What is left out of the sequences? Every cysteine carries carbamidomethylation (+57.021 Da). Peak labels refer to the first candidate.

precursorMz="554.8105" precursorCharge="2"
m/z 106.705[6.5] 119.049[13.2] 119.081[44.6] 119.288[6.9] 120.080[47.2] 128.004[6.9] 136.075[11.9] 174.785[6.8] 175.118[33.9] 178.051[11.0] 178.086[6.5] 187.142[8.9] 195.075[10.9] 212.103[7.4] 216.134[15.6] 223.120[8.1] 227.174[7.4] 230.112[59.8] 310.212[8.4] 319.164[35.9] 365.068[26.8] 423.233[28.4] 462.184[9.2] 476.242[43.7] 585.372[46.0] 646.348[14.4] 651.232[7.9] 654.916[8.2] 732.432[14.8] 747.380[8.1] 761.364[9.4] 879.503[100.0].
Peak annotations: immonium F at 120.08, y1 at 175.12, b2-H2O at 212.10, II internal at 227.17, b2 at 230.11, y5 at 585.37, y6 at 732.43, y7 at 879.50
Top hit: TQFFPSIIR
Reliability: high
Lower-ranked matches: none found
Modified residues: none | Molecular formula: C53H81N13O13 | Calculated monoisotopic mass: 1107.6077 Da | Error: -1.1 ppm | Matched intensity: 47% | Bond coverage: 4 of 8 | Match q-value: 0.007 | Protein match: DOCK family protein (zizB, Q54CA8) | Protein positions: 858-866 | Organism: Dictyostelium discoideum | Measured neutral mass: 1107.606 Da

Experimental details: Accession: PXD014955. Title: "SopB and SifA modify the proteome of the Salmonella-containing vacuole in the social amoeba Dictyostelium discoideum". Organisms in this study: Dictyostelium discoideum and Salmonella enterica subsp. enterica serovar Typhimurium str. 14028S. Peptides were produced with trypsin as the protease. Data were collected with HCD fragmentation on Q Exactive.